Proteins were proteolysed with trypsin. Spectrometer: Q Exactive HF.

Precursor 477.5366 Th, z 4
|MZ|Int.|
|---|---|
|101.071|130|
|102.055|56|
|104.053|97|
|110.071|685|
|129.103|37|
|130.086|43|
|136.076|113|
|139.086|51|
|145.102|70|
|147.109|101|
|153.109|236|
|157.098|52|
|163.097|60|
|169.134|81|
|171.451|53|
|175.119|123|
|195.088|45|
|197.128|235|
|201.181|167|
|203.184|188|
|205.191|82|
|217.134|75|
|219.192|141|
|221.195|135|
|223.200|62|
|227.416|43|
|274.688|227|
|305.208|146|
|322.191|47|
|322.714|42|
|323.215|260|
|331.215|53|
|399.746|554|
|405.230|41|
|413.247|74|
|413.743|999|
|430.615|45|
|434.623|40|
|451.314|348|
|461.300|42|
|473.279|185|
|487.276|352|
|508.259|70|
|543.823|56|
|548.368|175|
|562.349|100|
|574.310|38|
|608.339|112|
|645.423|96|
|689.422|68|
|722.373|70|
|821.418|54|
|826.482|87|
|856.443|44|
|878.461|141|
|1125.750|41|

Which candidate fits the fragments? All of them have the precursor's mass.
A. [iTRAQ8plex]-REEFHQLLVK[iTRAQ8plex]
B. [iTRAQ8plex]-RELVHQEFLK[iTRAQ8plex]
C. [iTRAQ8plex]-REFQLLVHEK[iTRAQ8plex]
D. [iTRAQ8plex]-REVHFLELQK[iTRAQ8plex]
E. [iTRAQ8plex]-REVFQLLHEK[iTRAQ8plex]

Answer: D
The matched b and y ions number 1 for A, 1 for B, 1 for C, 7 for D and 2 for E.

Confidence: 0.99
Peak assignments:
101.071: imm(Q)
102.055: imm(E)
110.071: imm(H)
305.208: tag ion
405.230: b4-NH3++
413.743: b4++
451.314: y1
473.279: p-NH3++++
487.276: b5++
543.823: b6++
562.349: y2-NH3
608.339: b7++
689.422: b3
826.482: b4